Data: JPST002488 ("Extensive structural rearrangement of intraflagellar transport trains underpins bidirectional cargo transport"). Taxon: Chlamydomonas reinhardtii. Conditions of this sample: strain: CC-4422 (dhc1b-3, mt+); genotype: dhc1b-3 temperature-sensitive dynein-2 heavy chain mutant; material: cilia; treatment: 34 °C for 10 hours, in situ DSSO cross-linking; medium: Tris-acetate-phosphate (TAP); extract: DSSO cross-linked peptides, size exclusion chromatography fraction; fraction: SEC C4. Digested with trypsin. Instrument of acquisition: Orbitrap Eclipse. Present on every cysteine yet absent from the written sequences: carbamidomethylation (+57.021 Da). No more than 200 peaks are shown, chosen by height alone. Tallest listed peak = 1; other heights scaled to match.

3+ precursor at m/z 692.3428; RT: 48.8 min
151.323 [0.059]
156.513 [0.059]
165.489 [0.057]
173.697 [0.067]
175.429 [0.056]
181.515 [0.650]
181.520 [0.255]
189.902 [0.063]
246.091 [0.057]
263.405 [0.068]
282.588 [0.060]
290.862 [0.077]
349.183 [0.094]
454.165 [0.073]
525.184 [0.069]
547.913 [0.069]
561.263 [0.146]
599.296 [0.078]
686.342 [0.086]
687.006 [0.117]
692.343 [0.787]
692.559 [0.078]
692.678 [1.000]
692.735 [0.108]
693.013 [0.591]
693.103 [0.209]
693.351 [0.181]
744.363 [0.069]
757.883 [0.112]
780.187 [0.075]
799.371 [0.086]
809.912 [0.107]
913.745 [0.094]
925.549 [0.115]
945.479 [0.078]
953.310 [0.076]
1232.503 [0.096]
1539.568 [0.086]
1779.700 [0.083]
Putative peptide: DANGVIHIIDEVHTPDSSR (tentative, 60%)
Observed mass: 2074.007 Da
Matched peaks:
349.183: y3
561.263: y5
686.342: parent-H2O+++
692.343: parent+++
692.678: parent+++ iso1
693.013: parent+++ iso2
693.351: parent+++ iso3
744.363: y13-H2O++
757.883: b14++
799.371: y7
809.912: y14++